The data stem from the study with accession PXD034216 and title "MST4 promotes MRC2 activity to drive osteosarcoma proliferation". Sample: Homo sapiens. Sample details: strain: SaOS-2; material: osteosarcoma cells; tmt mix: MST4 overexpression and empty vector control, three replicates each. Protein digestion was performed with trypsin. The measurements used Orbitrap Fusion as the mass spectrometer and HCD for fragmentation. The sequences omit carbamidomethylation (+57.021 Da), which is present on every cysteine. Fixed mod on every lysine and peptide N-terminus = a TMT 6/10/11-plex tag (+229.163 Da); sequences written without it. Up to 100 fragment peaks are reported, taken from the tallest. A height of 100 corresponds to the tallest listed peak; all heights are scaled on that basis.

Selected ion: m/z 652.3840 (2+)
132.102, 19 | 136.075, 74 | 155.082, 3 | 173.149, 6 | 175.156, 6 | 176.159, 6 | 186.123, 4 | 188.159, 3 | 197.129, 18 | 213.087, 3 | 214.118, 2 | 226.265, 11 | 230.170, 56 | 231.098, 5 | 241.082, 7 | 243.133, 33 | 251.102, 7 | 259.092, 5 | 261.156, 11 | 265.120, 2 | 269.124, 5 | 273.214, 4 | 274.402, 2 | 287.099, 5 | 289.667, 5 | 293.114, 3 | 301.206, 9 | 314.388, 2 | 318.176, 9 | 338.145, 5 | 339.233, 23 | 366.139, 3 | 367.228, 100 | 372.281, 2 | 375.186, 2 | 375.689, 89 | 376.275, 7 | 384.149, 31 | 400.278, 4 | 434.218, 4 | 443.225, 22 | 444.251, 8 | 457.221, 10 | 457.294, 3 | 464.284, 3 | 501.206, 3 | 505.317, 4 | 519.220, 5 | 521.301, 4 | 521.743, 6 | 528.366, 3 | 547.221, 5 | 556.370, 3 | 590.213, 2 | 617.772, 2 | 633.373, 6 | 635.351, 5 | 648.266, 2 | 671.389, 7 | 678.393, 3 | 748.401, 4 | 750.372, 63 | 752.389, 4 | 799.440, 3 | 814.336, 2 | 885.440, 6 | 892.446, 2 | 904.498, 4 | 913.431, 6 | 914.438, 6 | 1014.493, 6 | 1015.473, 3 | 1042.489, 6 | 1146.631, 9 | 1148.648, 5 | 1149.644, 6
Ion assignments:
mz,ion
230.17,intact tag
273.21,a1
301.21,b1
372.28,a2
376.28,y1
400.28,b2
457.29,b3
505.32,y2
528.37,a4
556.37,b4
633.37,y4
671.39,b5
748.40,y5
799.44,b7
904.50,y7
Peptide candidates:
1. AVGVDGAEK 90%
Modified residues: only the fixed ones
Molecular formula: C51[13C]8H100N12[15N]2O18
Monoisotopic mass: 1302.7549 Da
Share of listed intensity explained: 14%
Bond coverage: 7 of 8
Precursor neutral mass: 1302.753 Da
Stretches of unproven order: G6-A7